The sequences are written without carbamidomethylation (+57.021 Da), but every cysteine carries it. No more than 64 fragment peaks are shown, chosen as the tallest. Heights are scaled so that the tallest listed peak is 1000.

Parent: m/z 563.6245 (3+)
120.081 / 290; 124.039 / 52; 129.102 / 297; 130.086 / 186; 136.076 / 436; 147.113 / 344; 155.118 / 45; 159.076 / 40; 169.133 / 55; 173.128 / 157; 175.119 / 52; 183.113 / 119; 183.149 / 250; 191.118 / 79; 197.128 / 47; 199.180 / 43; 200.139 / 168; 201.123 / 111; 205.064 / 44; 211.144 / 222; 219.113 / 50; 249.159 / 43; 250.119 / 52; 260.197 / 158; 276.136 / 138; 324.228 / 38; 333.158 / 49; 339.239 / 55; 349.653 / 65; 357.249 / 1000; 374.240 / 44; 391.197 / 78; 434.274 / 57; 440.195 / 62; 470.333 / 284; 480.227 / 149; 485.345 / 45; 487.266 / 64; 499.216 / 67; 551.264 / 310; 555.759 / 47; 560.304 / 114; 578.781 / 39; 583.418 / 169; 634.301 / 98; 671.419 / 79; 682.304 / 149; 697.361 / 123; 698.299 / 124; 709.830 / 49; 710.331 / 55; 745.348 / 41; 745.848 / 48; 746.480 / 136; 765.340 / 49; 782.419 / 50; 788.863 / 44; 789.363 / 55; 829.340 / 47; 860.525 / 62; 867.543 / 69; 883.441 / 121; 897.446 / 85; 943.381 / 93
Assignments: imm F 120.08; y1-H2O 129.10; y1-NH3 130.09; imm Y 136.08; y1 147.11; int. LP-CO 183.15; int. FA-CO 191.12; int. GM[+15.9949] 205.06; int. LP 211.14; int. FA 219.11; y2 260.20; b5^2 276.14; int. LLP 324.23; b3 333.16; y3-H2O 339.24; b6^2 349.65; y3 357.25; int. NYL 391.20; y4 470.33; b4 480.23; b5-CH4SO 487.27; b5 551.26; y5 583.42; b6-CH4SO 634.30; b6 698.30; y6 746.48; b7-CH4SO 765.34; b7 829.34; y7 860.53; b8 943.38
Matches:
* KGM[+15.9949]FAM[+15.9949]MNYLLPLK - favoured, 80%
* KGM[+15.9949]FAMM[+15.9949]NYLLPLK - outside chance, 15%

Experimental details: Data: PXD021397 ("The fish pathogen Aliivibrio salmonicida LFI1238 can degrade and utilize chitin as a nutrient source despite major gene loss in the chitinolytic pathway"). Biological source: Aliivibrio salmonicida LFI1238. Sample conditions: strain: LFI1238; medium: minimal medium with 1% beta-chitin as sole carbon source; time: mid-exponential phase. The peptides come from proteins digested with trypsin. The instrument was Q Exactive, and the fragmentation method was HCD.